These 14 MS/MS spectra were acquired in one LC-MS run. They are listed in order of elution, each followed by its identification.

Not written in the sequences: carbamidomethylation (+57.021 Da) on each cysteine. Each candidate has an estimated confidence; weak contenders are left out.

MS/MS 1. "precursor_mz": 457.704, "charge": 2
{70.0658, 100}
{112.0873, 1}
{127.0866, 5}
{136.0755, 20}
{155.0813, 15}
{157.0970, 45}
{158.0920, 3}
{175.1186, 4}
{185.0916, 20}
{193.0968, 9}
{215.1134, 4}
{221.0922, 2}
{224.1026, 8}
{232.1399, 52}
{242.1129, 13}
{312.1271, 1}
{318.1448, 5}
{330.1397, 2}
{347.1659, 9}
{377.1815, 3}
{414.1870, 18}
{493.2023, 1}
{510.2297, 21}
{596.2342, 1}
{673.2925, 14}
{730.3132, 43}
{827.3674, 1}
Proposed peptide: SPGYYDGR [99%]
Mods: none
Chemical formula: C40H55N11O14
Calculated mass: 913.3930 Da
Backbone bonds with an ion: 7 of 7
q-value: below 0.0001
Fragment matches:
ion	m/z
imm. P	70.07
imm. R-NH3	112.09
internal PG-CO	127.09
imm. Y	136.08
internal PG	155.08
a2+	157.10
y1-NH3+	158.09
y1+	175.12
b2+	185.09
internal GY-CO	193.10
y2-NH3+	215.11
internal GY	221.09
b3-H2O+	224.10
y2+	232.14
b3+	242.11
internal PGY	318.14
y3-NH3+	330.14
y3+	347.17
y7++	414.19
y4-NH3+	493.20
y4+	510.23
internal PGYYD	596.23
y5+	673.29
y6+	730.31
y7+	827.37

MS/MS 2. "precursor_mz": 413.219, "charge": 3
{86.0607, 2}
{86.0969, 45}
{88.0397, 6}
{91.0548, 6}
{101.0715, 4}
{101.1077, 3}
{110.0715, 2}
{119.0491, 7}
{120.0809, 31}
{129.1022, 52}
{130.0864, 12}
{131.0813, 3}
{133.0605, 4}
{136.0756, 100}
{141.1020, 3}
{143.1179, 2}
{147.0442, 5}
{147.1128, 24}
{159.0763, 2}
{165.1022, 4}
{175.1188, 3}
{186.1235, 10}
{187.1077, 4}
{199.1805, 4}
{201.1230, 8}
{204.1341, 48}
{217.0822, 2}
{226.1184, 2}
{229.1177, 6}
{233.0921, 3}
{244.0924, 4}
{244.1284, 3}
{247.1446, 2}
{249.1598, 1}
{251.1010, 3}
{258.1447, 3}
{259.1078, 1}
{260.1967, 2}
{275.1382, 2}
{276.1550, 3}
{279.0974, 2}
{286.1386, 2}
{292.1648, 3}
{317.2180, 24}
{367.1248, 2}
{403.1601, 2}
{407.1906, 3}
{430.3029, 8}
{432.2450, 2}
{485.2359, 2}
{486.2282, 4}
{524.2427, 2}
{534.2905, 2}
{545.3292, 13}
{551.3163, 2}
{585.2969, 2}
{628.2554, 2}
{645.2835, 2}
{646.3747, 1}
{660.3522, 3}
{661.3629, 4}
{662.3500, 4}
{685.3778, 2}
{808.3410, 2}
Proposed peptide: YKDQGTDLLGK [99%]
Mods: none
Chemical formula: C54H88N14O19
Calculated mass: 1236.6350 Da
Backbone bonds with an ion: 8 of 10
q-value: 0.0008
Fragment matches:
ion	m/z
imm. L/I	86.10
imm. D	88.04
imm. Q	101.07
imm. K	101.11
y1-H2O+	129.10
y1-NH3+	130.09
internal GT-CO	131.08
imm. Y	136.08
y1+	147.11
internal GT	159.08
y2-H2O+	186.12
y2-NH3+	187.11
internal DL-CO	201.12
y2+	204.13
internal TD	217.08
internal DL	229.12
internal DQ	244.09
internal KD	244.13
b2-NH3+	275.14
b2+	292.16
y3+	317.22
b3+	407.19
y4+	430.30
y5+	545.33
y6+	646.37
b7+	808.34

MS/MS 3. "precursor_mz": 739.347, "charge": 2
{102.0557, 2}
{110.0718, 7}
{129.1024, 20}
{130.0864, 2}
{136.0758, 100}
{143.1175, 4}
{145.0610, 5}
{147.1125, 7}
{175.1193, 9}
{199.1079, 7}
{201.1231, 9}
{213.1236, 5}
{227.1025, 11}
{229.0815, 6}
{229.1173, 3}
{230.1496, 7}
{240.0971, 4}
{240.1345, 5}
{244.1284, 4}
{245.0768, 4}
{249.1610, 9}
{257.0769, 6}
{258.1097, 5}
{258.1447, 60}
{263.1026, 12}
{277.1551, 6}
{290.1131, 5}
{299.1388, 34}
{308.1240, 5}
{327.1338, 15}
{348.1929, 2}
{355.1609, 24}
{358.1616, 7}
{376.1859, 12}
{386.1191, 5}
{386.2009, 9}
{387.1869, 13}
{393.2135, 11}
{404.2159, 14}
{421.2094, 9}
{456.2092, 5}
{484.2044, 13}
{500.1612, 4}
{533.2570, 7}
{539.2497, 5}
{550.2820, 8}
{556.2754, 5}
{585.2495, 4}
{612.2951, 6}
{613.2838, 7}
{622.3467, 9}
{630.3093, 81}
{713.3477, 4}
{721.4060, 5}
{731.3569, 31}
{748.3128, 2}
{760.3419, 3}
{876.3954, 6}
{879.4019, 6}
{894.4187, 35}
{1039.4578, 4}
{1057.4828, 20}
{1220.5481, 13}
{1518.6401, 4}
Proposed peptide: SGIYYYTPEQEK [99%]
Mods: none
Chemical formula: C68H96N14O23
Calculated mass: 1476.6773 Da
Backbone bonds with an ion: 9 of 11
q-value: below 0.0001
Fragment matches:
ion	m/z
imm. E	102.06
y1-H2O+	129.10
y1-NH3+	130.09
imm. Y	136.08
b2+	145.06
y1+	147.11
internal TP	199.11
internal PE	227.10
a3+	230.15
internal EQ-H2O	240.10
b3-H2O+	240.13
internal IY-CO	249.16
internal EQ	258.11
b3+	258.14
internal IY	277.16
internal YY-CO	299.14
internal YY	327.13
internal PEQ	355.16
y3-H2O+	386.20
y3-NH3+	387.19
a4+	393.21
y3+	404.22
b4+	421.21
internal TPEQ	456.21
internal PEQE	484.20
y4+	533.26
y5-H2O+	612.30
y5-NH3+	613.28
y5+	630.31
y6-H2O+	713.35
y6+	731.36
y7+	894.42
y8+	1057.48
y9+	1220.55

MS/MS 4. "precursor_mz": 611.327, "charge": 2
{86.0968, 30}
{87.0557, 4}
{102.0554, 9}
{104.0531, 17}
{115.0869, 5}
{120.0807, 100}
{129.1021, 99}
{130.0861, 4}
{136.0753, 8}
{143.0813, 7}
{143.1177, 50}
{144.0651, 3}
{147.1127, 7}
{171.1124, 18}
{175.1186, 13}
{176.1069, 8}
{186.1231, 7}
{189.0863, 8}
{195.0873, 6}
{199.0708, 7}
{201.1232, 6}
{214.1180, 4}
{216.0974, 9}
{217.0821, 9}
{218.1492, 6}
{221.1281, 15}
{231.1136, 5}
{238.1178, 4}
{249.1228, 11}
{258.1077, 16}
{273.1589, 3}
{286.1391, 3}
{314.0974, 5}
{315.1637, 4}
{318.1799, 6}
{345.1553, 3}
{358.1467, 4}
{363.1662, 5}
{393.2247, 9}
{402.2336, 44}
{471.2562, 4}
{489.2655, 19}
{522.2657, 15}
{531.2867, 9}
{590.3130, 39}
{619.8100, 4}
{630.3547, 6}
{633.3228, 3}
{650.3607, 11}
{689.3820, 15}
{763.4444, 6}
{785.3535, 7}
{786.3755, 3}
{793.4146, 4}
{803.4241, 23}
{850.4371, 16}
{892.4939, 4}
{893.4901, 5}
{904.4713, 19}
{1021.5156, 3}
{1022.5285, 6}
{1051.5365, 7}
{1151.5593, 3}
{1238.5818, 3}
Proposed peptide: GIFTNVTSPSAK [99%]
Mods: none
Chemical formula: C54H88N14O18
Calculated mass: 1220.6401 Da
Backbone bonds with an ion: 9 of 11
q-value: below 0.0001
Fragment matches:
ion	m/z
imm. L/I	86.10
imm. N	87.06
imm. F	120.08
y1-H2O+	129.10
y1-NH3+	130.09
a2+	143.12
y1+	147.11
b2+	171.11
internal NV-CO	186.12
internal TS	189.09
y2-NH3+	201.12
internal NV	214.12
internal TN	216.10
y2+	218.15
internal FT-CO	221.13
internal FT-H2O	231.11
internal FT	249.12
internal TSP	286.14
internal TNV	315.16
b3+	318.18
internal FTN-H2O	345.16
internal FTN	363.17
y4+	402.23
y5-H2O+	471.26
y5+	489.27
y6+	590.31
y7+	689.38
y8+	803.42
y9+	904.47
y10+	1051.54

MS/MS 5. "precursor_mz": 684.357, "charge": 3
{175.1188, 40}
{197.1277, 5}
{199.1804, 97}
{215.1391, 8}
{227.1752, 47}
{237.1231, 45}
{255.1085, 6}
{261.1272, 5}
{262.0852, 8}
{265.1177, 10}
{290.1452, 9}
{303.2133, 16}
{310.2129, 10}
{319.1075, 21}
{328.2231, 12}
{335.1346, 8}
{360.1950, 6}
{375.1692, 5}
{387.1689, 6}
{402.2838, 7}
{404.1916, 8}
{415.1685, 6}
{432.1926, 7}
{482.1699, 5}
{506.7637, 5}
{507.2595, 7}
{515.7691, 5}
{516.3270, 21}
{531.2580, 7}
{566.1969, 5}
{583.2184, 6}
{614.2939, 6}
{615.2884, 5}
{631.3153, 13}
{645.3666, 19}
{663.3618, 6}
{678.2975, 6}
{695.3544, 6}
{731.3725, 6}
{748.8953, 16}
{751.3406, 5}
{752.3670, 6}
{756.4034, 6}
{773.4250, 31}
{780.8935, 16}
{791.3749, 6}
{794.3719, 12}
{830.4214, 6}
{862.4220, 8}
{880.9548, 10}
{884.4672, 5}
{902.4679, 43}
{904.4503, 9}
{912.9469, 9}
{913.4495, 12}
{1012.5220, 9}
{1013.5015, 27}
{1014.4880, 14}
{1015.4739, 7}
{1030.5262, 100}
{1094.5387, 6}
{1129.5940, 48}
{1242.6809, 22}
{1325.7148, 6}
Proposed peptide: LLTYGNM[Oxidation]LVQEQENVKR [99%]
Mods: oxidation on M7
Chemical formula: C88H147N25O29S
Calculated mass: 2050.0517 Da
Backbone bonds with an ion: 14 of 16
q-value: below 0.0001
Fragment matches:
ion	m/z
y1+	175.12
internal LT-H2O	197.13
a2+	199.18
internal LT	215.14
b2+	227.18
internal TY-CO	237.12
internal M[Oxidation]L	261.13
internal NM[Oxidation]	262.09
internal TY	265.12
y2+	303.21
b3-H2O+	310.21
internal GNM[Oxidation]	319.11
b3+	328.22
internal YGN	335.13
internal M[Oxidation]LV	360.20
internal NM[Oxidation]L	375.17
y3+	402.28
internal GNM[Oxidation]L	432.19
internal YGNM[Oxidation]	482.17
y8-H2O++	506.76
y8++	515.77
y4+	516.33
y5+	645.37
y11-CH4SO++	663.36
y11++	695.35
y13-CH4SO++	748.90
y6-NH3+	756.40
y6+	773.43
y13++	780.89
b7-H2O+	791.37
y14-CH4SO++	830.42
y14++	862.42
y15-CH4SO++	880.95
y7+	902.47
b8-H2O+	904.45
y15++	912.95
y15++ isotope	913.45
y8-H2O+	1012.52
y8-NH3+	1013.50
y8+	1030.53
y9+	1129.59
y10+	1242.68
y11-CH4SO+	1325.71

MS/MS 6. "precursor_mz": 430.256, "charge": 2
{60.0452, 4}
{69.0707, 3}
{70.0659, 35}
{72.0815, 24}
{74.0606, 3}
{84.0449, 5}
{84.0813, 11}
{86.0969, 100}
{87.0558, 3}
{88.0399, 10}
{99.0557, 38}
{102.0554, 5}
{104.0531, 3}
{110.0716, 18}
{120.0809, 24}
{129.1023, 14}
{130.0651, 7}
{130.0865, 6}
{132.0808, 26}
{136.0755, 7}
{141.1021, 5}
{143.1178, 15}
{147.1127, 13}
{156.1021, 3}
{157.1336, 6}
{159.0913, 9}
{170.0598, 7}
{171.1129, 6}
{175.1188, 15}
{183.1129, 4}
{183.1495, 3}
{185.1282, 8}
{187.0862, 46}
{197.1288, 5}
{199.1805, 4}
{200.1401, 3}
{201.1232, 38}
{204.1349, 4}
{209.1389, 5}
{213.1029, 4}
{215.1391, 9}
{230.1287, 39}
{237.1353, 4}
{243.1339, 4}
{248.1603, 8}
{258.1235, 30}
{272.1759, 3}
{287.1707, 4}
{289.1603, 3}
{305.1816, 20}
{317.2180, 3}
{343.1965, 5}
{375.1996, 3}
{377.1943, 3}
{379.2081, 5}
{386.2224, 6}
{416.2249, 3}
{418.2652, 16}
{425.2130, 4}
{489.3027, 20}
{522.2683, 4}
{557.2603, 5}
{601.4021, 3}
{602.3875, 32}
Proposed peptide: AWLALGTK [99%]
Mods: none
Chemical formula: C41H66N10O10
Calculated mass: 858.4963 Da
Backbone bonds with an ion: 6 of 7
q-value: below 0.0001
Fragment matches:
ion	m/z
imm. T	74.06
imm. K-NH3	84.08
imm. L/I	86.10
y1-H2O+	129.10
y1-NH3+	130.09
internal LG-CO	143.12
y1+	147.11
internal LA-CO	157.13
imm. W	159.09
internal LG	171.11
internal LA	185.13
y4-NH3++	201.12
a2+	230.13
y2+	248.16
b2+	258.12
y3-H2O+	287.17
y3+	305.18
internal ALGT	343.20
y7-NH3++	386.22
y4+	418.27
y5+	489.30
y6+	602.39

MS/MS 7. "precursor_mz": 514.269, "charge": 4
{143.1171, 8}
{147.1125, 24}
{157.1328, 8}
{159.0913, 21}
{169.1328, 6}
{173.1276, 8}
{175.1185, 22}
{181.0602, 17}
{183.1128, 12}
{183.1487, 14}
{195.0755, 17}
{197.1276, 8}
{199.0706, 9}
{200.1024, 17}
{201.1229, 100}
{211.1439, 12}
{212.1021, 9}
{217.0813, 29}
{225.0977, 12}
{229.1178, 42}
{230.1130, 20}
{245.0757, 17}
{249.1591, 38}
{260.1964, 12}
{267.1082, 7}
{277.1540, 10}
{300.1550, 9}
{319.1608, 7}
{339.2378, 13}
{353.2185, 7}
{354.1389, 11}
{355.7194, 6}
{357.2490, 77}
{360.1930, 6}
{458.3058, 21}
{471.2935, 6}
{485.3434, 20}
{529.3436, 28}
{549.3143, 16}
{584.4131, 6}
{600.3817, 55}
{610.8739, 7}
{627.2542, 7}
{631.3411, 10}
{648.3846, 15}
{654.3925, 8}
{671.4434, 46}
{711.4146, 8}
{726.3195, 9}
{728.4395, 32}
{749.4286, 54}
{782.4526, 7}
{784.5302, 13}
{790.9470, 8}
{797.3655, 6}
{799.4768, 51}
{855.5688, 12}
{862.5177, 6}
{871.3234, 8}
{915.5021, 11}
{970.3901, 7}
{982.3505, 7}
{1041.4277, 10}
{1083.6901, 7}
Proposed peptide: TQDESWSHEVAISVKPLK [99%]
Mods: none
Chemical formula: C91H144N24O30
Calculated mass: 2053.0480 Da
Backbone bonds with an ion: 13 of 17
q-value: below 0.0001
Fragment matches:
ion	m/z
y1+	147.11
imm. W	159.09
b2-H2O+	212.10
b2+	230.11
y2+	260.20
y3-H2O+	339.24
internal SHE	354.14
y3+	357.25
y4+	485.34
y5+	584.41
y11++	610.87
b11-NH3++	627.25
y12++	654.39
y6+	671.44
y7+	784.53
y14++	790.95
y8+	855.57
y10+	1083.69
Probable second peptide in the scan: DIAQAAGLLR, charge 2, m/z 514.30; its peaks: y1+ 175.12, b2+ 229.12, b3+ 300.16, y4+ 458.31, y5+ 529.34, y6+ 600.38, y7+ 728.44, y8+ 799.48

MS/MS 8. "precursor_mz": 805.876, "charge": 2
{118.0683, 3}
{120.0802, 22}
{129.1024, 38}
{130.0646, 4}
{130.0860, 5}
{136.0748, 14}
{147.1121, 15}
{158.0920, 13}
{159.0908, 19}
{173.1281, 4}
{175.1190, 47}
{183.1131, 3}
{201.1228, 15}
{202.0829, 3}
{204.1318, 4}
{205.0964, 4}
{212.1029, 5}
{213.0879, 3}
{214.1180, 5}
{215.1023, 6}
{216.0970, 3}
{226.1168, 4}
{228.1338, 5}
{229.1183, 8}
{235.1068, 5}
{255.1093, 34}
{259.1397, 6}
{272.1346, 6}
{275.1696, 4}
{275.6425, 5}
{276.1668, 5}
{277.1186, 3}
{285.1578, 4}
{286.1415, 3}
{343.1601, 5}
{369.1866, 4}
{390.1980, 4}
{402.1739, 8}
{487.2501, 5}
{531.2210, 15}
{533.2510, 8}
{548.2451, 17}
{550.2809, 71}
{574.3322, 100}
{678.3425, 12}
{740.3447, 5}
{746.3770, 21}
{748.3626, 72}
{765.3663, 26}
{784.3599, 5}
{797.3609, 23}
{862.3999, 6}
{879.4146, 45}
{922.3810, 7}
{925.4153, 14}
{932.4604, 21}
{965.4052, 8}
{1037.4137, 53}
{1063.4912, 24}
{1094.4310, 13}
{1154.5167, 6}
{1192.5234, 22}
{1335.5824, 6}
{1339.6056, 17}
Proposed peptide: DRFEMWGDGLQTR [99%]
Mods: none
Chemical formula: C69H103N21O22S
Calculated mass: 1609.7307 Da
Backbone bonds with an ion: 11 of 12
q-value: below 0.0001
Fragment matches:
ion	m/z
imm. F	120.08
y1-NH3+	158.09
imm. W	159.09
y1+	175.12
b2-NH3+	255.11
y2-NH3+	259.14
b2+	272.13
y2+	276.17
internal FE	277.12
internal DGL	286.14
internal GDGL	343.16
b3-NH3+	402.17
b4-NH3+	531.22
b4+	548.25
y5+	574.33
y7+	746.38
y12++	748.36
precursor-NH3++	797.36
b7+	922.38
y8+	932.46
b8+	1037.41
y9+	1063.49
b9+	1094.43
y10+	1192.52
b11+	1335.58
y11+	1339.61

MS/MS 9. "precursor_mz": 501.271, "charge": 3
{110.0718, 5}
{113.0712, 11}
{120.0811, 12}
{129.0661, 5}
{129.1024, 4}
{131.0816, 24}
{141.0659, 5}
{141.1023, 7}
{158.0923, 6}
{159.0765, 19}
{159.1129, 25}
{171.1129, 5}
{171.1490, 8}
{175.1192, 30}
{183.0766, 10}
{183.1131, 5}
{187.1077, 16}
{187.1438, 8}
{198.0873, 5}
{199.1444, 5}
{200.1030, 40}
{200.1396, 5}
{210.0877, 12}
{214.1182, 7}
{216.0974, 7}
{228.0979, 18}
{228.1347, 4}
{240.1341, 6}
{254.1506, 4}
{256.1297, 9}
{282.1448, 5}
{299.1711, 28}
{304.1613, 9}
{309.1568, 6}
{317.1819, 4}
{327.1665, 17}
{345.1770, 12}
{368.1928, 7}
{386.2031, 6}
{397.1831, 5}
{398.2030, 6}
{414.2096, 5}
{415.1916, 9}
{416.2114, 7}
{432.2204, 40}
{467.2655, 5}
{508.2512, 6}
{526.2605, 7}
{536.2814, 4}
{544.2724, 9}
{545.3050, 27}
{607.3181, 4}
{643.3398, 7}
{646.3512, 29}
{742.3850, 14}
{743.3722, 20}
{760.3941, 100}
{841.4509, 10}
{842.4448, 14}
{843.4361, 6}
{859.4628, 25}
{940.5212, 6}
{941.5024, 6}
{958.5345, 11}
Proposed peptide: ASSVAQVVNTLQER [99%]
Mods: none
Chemical formula: C62H108N20O23
Calculated mass: 1500.7896 Da
Backbone bonds with an ion: 11 of 13
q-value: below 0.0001
Fragment matches:
ion	m/z
a2+	131.08
b2-H2O+	141.07
y1-NH3+	158.09
b2+	159.08
internal SV-CO	159.11
internal VA	171.11
internal VV-CO	171.15
y1+	175.12
internal SV	187.11
internal NT-H2O	198.09
internal VV	199.14
internal AQ	200.10
internal QV-CO	200.14
internal VN	214.12
internal NT	216.10
b3-H2O+	228.10
internal QV	228.13
internal VAQ	299.17
y2+	304.16
a4+	317.18
b4-H2O+	327.17
b4+	345.18
internal SVAQ	386.20
b5-H2O+	398.20
y3-H2O+	414.21
y3-NH3+	415.19
b5+	416.21
y3+	432.22
b6-H2O+	526.26
b6+	544.27
y4+	545.31
b7+	643.34
y5+	646.35
y6-H2O+	742.39
y6-NH3+	743.37
y6+	760.39
y7-H2O+	841.45
y7+	859.46
y8-H2O+	940.52
y8-NH3+	941.50
y8+	958.53

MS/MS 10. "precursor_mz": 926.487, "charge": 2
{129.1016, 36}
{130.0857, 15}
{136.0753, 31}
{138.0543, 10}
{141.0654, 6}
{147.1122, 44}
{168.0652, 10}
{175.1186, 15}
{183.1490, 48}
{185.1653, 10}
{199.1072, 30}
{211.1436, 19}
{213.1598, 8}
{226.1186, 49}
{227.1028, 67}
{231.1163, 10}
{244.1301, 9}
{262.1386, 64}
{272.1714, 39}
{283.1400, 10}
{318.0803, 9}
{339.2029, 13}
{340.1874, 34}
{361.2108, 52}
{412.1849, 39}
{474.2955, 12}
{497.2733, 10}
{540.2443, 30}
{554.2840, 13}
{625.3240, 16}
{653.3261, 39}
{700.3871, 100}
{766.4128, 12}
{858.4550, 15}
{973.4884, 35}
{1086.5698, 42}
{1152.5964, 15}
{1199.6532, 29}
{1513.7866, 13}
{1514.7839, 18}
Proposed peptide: LPQGEQLLDSAPEIVDK [99%]
Mods: none
Chemical formula: C81H134N20O29
Calculated mass: 1850.9626 Da
Backbone bonds with an ion: 11 of 16
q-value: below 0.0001
Fragment matches:
ion	m/z
y1-H2O+	129.10
y1-NH3+	130.09
y1+	147.11
a2+	183.15
internal IV-CO	185.17
internal PE-CO	199.11
b2+	211.14
internal IV	213.16
internal PQ	226.12
internal PE	227.10
y2-H2O+	244.13
y2+	262.14
internal PQG	283.14
b3+	339.20
internal PEI	340.19
y3+	361.21
internal PQGE	412.18
y4+	474.30
internal PQGEQ	540.24
internal PEIVD	554.28
b6+	653.33
y6+	700.39
b7+	766.41
y8+	858.46
y9+	973.49
y10+	1086.57
b11+	1152.60
y11+	1199.65
y14+	1513.79
y14+ isotope	1514.78

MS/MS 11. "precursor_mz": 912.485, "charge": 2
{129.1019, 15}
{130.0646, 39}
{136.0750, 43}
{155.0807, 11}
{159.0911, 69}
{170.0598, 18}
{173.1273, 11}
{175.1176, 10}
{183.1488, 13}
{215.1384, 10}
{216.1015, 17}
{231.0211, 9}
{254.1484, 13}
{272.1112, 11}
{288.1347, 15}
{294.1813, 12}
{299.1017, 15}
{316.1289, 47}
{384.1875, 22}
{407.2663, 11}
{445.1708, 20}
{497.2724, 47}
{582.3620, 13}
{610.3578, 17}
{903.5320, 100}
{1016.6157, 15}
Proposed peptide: WEEYSLLPSAQILFK [90%]
Mods: none
Chemical formula: C88H130N18O24
Calculated mass: 1822.9505 Da
Backbone bonds with an ion: 6 of 14
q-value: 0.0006
Fragment matches:
ion	m/z
y1-H2O+	129.10
imm. Y	136.08
imm. W	159.09
a2+	288.13
y2+	294.18
b2+	316.13
internal PSAQ	384.19
y3+	407.27
b3+	445.17
internal PSAQI	497.27
internal PSAQIL	610.36
y8+	903.53
y9+	1016.62

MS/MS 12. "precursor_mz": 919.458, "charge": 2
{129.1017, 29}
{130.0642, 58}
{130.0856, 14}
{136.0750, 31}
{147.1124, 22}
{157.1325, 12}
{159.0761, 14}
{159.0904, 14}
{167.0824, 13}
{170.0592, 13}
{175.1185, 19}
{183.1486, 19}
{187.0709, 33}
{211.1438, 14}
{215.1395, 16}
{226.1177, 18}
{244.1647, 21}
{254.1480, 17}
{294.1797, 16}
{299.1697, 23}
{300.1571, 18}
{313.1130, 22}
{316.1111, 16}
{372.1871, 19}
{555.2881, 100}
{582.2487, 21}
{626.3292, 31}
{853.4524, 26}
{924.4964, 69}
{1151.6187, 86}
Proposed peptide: GEESGGGLGGLANLAGGFFK [90%]
Mods: none
Chemical formula: C81H124N22O27
Calculated mass: 1836.9006 Da
Backbone bonds with an ion: 9 of 19
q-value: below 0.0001
Fragment matches:
ion	m/z
y1-H2O+	129.10
y1-NH3+	130.09
y1+	147.11
a2+	159.08
b2+	187.07
y2+	294.18
internal LAN	299.17
b3+	316.11
y5+	555.29
y6+	626.33
y8+	853.45
y9+	924.50
y12+	1151.62

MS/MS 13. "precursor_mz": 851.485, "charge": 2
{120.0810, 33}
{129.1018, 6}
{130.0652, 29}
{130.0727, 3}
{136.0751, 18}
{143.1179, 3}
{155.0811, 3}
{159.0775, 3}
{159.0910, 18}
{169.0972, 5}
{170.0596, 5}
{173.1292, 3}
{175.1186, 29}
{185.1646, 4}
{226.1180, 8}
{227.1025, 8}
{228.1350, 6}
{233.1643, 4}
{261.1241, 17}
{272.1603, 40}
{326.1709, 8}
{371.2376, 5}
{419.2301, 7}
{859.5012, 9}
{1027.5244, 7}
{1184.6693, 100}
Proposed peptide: SALFVPEVPFEVLVR [90%]
Mods: none
Chemical formula: C82H128N18O21
Calculated mass: 1700.9501 Da
Backbone bonds with an ion: 6 of 14
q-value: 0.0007
Fragment matches:
ion	m/z
imm. F	120.08
b2+	159.08
y1+	175.12
internal PE	227.10
b3+	272.16
internal VPE	326.17
b4+	419.23
y7+	859.50
y10+	1184.67

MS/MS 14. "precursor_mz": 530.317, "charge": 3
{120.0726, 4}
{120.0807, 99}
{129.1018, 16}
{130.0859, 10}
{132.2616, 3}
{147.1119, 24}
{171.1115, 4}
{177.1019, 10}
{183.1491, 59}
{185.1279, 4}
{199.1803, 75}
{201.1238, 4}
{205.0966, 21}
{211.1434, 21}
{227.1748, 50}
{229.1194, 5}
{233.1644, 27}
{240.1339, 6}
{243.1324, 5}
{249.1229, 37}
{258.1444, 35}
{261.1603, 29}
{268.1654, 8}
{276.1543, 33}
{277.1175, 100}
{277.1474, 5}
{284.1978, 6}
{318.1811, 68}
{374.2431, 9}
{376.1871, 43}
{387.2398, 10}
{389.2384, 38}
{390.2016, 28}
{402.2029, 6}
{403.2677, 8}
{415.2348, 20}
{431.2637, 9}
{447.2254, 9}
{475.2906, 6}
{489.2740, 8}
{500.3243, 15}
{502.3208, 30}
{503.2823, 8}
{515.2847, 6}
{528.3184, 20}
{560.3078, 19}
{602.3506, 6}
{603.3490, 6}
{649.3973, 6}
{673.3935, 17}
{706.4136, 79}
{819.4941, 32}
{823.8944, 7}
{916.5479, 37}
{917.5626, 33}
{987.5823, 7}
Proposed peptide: LLFEVAPLGFLIEK [99%]
Mods: none
Chemical formula: C79H125N15O19
Calculated mass: 1587.9276 Da
Backbone bonds with an ion: 12 of 13
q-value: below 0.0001
Fragment matches:
ion	m/z
imm. F	120.08
y1-H2O+	129.10
y1-NH3+	130.09
y1+	147.11
internal VA	171.11
internal GF-CO	177.10
internal PL-CO	183.15
a2+	199.18
internal EV-CO	201.12
internal GF	205.10
internal PL	211.14
b2+	227.17
internal EV	229.12
internal LF-CO	233.16
internal IE	243.13
internal FE-CO	249.12
y2-H2O+	258.14
internal LF	261.16
internal VAP	268.17
y2+	276.15
internal FE	277.12
internal LGF	318.18
b3+	374.24
internal FEV	376.19
y3+	389.24
internal LFE	390.20
internal PLGF	415.23
internal LGFL	431.26
internal FEVA	447.23
a4+	475.29
y4+	502.32
b4+	503.28
internal PLGFL	528.32
b5+	602.35
y5+	649.40
b6+	673.39
y6+	706.41
y7+	819.49
y8+	916.55
y9+	987.58

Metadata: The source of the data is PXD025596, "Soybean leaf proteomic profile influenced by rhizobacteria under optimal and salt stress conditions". The specimen is from Glycine max. Conditions of this sample: material: leaf; setting: growth chamber, vermiculite; time: 28 days after planting. Digestion protease: trypsin. Instrument: Q Exactive HF.